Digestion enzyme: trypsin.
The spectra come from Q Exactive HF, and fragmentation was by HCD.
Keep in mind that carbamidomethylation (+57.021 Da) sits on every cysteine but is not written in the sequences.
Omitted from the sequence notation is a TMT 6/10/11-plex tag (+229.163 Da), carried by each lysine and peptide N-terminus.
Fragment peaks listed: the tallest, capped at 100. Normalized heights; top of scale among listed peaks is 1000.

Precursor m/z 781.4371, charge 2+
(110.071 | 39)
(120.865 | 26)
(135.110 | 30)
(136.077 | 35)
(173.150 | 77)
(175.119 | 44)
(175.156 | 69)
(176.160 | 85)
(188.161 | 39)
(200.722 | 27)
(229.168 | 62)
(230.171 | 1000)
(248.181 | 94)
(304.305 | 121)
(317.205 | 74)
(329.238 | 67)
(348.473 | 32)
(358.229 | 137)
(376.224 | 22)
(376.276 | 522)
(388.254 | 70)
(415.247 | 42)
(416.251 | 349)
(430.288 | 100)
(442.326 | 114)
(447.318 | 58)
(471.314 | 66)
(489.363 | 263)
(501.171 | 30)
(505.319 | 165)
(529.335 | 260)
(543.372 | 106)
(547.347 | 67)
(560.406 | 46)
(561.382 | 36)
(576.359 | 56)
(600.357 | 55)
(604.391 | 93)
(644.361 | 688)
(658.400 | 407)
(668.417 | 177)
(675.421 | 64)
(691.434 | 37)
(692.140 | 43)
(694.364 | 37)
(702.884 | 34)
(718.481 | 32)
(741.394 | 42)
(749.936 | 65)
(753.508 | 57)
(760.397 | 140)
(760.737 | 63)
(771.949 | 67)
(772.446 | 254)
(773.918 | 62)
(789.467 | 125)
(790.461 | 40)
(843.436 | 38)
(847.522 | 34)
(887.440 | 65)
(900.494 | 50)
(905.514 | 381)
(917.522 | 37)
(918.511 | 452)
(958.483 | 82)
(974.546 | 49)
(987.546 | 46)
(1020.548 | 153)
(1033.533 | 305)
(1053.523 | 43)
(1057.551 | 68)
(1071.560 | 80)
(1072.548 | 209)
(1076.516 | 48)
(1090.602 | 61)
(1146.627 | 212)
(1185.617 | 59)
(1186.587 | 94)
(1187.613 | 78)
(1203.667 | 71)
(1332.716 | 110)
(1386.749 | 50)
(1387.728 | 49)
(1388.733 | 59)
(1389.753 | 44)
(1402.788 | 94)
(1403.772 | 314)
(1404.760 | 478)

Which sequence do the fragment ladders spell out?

With m/z 781.4371 and charge 2+, the precursor has a neutral mass of 1560.860 Da.

y series from the C-terminal end, starting value H2O + H+ (19.018):
y1 376.276: +357.258 = K(+229.16)
y2 505.319: +129.043 = E
y3 604.391: +99.072 = V
y4 675.421: +71.030 = A
y5 789.467: +114.046 = N
y6 918.511: +129.044 = E
y7 1033.533: +115.022 = a mass that would fit D
y8 1146.627: +113.094 = L/I
MH+ minus the last y ion: 415.24 = W with the terminal +229.16

Beginning at a proton (1.007), read the b ions from the N-terminus:
b1 416.251: +415.244 = W with the terminal +229.16
b2 529.335: +113.084 = L/I
b3 644.361: +115.026 = a mass that would fit D
b5 887.440: +243.079 = a gap that could be D + Q, or E + N
b6 958.483: +71.043 = A
b7 1057.551: +99.068 = V
b8 1186.587: +129.036 = E
Going from the last b ion to the whole peptide (MH+ minus water): 357.27 = K(+229.16)

What the steps support is WL{115.026}ENAVEK; they leave the rest open. L stands for leucine or isoleucine, which have the same mass.

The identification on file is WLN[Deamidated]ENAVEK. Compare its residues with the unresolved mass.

115.026: N[Deamidated], 115.027 by calculation
The whole peptide comes to 1560.855 Da, against 1560.860 measured.

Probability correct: 99%
Annotation: 230.171 = cleaved tag, 376.276 = y_1, 388.254 = a_1, 416.251 = b_1, 505.319 = y_2, 529.335 = b_2, 604.391 = y_3, 644.361 = b_3, 658.400 = y_4-NH3, 675.421 = y_4, 772.446 = y_5-NH3, 789.467 = y_5, 887.440 = b_5, 900.494 = y_6-H2O, 918.511 = y_6, 958.483 = b_6, 1033.533 = y_7, 1057.551 = b_7, 1146.627 = y_8, 1186.587 = b_8